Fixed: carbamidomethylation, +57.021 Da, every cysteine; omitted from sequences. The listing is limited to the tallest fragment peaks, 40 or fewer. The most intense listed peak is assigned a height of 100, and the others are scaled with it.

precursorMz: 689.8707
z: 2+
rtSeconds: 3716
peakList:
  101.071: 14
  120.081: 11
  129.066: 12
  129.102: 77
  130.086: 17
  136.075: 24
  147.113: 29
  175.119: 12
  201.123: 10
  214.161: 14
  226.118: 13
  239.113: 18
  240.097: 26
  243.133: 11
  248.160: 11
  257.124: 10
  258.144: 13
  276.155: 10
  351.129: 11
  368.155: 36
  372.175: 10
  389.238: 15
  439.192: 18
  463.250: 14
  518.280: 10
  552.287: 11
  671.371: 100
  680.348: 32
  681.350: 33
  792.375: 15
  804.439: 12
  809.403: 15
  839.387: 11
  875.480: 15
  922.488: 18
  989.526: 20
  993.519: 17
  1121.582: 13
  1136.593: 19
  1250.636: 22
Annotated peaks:
m/z 147.113: y1 +K
m/z 248.160: y2 +T
m/z 463.250: y4 +NT
m/z 804.439: y7 +LLD
m/z 875.480: y8 +A
m/z 989.526: y9 +N
m/z 1136.593: y10 +F
m/z 1250.636: y11 +N
m/z 129.102: y1-18
m/z 130.086: y1-17
m/z 226.118: b2-17
m/z 681.350: prec-17^2
m/z 120.081: imm. F
Possible peptides:
#1 KNFNALLDNTTK (99%)
PTMs: none; Calculated monoisotopic mass: 1377.7252 Da; Error: +1.2 ppm; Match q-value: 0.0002
Apparently also in the isolation window: QQQALQYELEK, charge 2, m/z 689.35; its peaks: b2 257.124, y2 276.155, y3 389.238, y4 518.280, y6 809.403, y7 922.488, y8 993.519, y9 1121.582

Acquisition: Cleavage enzyme: trypsin. Measured on Q Exactive HF.